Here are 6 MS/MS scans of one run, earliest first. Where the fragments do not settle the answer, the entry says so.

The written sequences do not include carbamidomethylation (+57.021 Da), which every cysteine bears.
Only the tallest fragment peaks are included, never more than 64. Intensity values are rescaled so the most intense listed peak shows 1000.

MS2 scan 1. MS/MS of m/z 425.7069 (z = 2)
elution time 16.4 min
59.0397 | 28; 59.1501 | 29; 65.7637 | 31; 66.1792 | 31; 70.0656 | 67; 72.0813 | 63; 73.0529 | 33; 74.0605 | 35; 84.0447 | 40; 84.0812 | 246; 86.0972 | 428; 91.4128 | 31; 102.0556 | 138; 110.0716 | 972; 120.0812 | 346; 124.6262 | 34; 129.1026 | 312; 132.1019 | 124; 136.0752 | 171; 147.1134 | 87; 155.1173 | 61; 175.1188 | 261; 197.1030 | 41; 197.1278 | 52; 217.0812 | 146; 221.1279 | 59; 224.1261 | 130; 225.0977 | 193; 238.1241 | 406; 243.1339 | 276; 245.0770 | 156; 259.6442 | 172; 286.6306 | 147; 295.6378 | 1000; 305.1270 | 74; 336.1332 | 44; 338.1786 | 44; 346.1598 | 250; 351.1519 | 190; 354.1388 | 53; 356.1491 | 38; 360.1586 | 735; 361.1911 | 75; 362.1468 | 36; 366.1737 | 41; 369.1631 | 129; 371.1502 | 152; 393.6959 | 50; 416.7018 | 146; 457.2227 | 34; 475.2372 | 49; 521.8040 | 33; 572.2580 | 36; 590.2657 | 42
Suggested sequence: HSIHDEL (speculative, 30%)
Measured neutral mass: 849.399 Da
Fragment ions: 295.64 (b5++); 110.07 (Imm-H); 360.16 (b6++); 86.10 (Imm-L/I); 238.12 (b4++); 243.13 (y2-H2O); 225.10 (b2); 351.15 (b6-H2O++); 245.08 (internal DE); 286.63 (b5-H2O++); 217.08 (internal DE-CO); 416.70 (precursor-H2O++); 102.06 (Imm-E); 132.10 (y1); 475.24 (b4); 338.18 (b3); 590.27 (b5); 197.10 (a2); 366.17 (internal IHD); 84.04 (Imm-E-H2O); 572.26 (b5-H2O)

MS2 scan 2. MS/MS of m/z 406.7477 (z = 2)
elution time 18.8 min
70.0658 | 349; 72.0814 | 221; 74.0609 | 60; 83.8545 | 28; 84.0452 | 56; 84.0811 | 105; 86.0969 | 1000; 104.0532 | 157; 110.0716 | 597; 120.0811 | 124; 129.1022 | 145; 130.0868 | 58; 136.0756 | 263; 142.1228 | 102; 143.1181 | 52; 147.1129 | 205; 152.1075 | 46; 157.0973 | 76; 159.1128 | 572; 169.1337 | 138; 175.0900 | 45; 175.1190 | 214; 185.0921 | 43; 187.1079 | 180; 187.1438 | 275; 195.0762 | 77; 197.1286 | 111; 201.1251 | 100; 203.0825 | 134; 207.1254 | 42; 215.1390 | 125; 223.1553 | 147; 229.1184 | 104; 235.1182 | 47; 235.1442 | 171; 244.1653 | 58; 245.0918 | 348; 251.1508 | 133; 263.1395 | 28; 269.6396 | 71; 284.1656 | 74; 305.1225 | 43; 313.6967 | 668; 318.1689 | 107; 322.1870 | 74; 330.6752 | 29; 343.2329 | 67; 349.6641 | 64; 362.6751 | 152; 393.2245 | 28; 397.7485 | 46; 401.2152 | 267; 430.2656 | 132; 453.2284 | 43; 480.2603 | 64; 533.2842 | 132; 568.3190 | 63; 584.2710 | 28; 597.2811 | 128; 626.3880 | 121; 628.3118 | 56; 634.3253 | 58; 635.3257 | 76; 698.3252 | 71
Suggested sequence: SVPVSPVK (fair, 75%)
Measured neutral mass: 811.481 Da
Fragment ions: 313.70 (y6++); 159.11 (a2); 70.07 (Imm-P); 72.08 (Imm-V); 147.11 (y1); 187.11 (b2); 129.10 (y1-H2O); 430.27 (y4); 626.39 (y6); 84.08 (Imm-K-NH3); 343.23 (y3); 130.09 (y1-NH3); 207.13 (y4-NH3++)

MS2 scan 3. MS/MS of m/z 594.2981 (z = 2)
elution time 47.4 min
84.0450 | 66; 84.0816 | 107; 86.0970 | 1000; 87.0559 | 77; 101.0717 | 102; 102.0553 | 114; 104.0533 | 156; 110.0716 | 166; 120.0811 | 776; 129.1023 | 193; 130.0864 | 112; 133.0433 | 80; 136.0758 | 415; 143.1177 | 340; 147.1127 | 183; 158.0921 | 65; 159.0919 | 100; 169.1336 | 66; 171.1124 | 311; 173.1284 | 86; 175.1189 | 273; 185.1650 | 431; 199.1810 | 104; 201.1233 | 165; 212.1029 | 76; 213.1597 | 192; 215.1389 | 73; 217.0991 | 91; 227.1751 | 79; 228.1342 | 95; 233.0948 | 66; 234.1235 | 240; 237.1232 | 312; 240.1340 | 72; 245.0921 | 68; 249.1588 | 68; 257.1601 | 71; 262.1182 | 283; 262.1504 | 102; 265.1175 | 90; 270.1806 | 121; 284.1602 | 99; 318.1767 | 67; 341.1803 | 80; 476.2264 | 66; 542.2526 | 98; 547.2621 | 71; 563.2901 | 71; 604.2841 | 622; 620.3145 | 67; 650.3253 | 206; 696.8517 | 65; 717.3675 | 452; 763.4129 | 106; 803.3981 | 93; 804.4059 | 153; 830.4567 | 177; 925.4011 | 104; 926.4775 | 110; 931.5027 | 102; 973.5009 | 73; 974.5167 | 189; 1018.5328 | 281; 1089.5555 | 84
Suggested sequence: FNYLSSFGPR (fair, 75%)
Measured neutral mass: 1186.582 Da
Fragment ions: 86.10 (Imm-L/I); 120.08 (Imm-F); 136.08 (Imm-Y); 262.12 (b2); 175.12 (y1); 234.12 (a2); 650.33 (y6); 926.48 (y8); 763.41 (y7); 87.06 (Imm-N); 563.29 (y5); 245.09 (b2-NH3); 158.09 (y1-NH3)

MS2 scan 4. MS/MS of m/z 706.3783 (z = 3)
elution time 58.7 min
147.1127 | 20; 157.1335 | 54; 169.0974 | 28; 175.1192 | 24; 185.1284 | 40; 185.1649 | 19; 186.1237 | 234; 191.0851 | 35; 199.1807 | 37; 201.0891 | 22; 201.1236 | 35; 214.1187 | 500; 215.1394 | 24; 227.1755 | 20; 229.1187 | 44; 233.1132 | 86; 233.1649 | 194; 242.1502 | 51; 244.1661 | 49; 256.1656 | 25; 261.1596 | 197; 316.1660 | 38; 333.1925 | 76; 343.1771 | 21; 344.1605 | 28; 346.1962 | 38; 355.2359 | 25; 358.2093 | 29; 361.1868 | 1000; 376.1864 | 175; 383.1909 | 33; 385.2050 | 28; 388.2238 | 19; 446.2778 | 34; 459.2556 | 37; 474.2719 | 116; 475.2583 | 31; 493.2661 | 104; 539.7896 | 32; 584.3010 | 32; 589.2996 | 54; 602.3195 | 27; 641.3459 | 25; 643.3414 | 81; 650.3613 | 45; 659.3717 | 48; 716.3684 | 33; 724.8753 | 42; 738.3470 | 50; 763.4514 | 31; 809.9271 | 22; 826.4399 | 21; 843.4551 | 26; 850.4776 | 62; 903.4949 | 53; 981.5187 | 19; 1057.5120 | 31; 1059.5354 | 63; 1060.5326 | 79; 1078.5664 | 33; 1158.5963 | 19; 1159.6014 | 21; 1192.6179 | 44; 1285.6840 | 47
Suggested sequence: unidentified
Measured neutral mass: 2116.113 Da

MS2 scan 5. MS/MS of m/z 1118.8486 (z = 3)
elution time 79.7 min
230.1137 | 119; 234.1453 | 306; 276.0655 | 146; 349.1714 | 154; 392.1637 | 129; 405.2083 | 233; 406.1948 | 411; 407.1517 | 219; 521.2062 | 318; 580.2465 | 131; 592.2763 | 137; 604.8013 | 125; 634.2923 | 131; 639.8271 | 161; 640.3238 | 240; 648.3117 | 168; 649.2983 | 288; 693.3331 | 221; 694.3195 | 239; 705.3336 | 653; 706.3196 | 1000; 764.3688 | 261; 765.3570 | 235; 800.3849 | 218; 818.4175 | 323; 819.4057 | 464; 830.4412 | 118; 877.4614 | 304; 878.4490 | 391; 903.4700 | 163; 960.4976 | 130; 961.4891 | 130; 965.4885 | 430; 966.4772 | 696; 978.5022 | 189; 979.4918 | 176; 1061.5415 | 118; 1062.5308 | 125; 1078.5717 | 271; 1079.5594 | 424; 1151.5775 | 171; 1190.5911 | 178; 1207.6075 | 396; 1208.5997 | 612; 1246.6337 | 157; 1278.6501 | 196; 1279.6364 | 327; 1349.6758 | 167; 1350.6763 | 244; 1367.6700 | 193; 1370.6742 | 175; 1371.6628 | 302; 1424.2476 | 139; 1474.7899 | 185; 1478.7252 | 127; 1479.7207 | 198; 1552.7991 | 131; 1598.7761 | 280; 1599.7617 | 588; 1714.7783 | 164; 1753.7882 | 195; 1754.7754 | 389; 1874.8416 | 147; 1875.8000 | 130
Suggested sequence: not identified
Measured neutral mass: 3353.524 Da

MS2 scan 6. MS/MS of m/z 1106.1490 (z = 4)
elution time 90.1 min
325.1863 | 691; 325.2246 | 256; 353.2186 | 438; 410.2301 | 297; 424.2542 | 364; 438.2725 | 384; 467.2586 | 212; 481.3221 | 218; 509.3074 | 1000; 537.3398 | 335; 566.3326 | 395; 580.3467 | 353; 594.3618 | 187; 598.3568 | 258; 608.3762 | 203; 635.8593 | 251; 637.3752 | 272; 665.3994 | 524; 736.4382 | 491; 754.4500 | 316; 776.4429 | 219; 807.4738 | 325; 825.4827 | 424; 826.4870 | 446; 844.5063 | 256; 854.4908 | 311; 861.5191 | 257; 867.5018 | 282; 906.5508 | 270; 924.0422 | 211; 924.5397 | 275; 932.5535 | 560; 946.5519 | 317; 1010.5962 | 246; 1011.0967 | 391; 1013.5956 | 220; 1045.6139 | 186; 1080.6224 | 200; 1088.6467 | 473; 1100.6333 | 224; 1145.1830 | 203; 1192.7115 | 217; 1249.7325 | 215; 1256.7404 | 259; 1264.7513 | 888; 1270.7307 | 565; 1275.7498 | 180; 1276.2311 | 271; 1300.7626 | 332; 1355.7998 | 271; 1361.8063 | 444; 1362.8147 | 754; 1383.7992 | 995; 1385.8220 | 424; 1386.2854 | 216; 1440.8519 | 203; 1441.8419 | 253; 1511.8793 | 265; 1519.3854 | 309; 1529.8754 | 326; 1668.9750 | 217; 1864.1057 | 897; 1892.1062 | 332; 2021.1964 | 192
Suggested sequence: no confident match
Measured neutral mass: 4420.567 Da

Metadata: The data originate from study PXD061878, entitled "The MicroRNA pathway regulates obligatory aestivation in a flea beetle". The origin of the sample is Psylliodes chrysocephalus. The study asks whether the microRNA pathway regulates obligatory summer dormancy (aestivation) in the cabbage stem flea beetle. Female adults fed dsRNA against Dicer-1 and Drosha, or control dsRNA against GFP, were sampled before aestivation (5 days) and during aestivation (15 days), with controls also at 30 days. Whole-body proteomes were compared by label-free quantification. Recorded for this sample: material: whole body, adult females (pool of 4). Proteins were cut into peptides with trypsin. Which instrument and fragmentation? Q Exactive and HCD.